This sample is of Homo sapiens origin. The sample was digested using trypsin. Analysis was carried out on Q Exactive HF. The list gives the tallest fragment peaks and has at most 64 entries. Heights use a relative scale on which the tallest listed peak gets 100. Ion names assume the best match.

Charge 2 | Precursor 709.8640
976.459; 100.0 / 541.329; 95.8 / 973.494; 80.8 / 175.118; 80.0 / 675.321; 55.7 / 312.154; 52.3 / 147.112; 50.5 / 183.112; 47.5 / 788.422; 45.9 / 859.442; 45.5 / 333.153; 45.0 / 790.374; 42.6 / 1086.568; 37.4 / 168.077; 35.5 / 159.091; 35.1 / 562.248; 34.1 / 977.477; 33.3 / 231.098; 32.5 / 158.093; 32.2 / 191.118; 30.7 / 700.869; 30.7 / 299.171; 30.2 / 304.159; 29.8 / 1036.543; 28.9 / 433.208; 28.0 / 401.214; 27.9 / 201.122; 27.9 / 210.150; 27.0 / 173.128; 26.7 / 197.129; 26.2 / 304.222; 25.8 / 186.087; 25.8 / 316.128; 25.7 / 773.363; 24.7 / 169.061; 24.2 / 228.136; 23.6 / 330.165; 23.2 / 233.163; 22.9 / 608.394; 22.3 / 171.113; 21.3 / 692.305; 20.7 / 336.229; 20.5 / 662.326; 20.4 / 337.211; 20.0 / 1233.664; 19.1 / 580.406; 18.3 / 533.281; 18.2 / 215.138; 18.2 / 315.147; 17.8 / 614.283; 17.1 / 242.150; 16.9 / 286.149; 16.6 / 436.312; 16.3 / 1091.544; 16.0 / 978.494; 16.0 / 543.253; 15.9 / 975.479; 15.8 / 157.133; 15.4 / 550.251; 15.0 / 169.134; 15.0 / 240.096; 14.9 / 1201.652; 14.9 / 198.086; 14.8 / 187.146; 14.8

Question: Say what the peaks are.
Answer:
ion	m/z
y(1)	175.118
y(2)	304.159
y(3)	433.208
y(4)	562.248
y(5)	675.321
y(6)	788.422
y(7)	859.442
y(8)	973.494
y(9)	1086.568
y(10)	1233.664
b(2)	186.087
b(3)	333.153
y(2)-18	286.149
b(2)-18	168.077
b(2)-17	169.061
b(3)-18	315.147
b(3)-17	316.128
b(5)-17	543.253
b(6)-17	614.283
a(2)	158.093
prec-18^2+	700.869
int. INA	299.171

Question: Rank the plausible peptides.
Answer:
1) QGFINAIIEEER	0.99
Probable second peptide in the scan: VTEIWQEVMQR, charge 2, m/z 709.86; its peaks: b(2) 201.122, b(3) 330.165, y(4) 533.281, y(5) 662.326, y(7) 976.459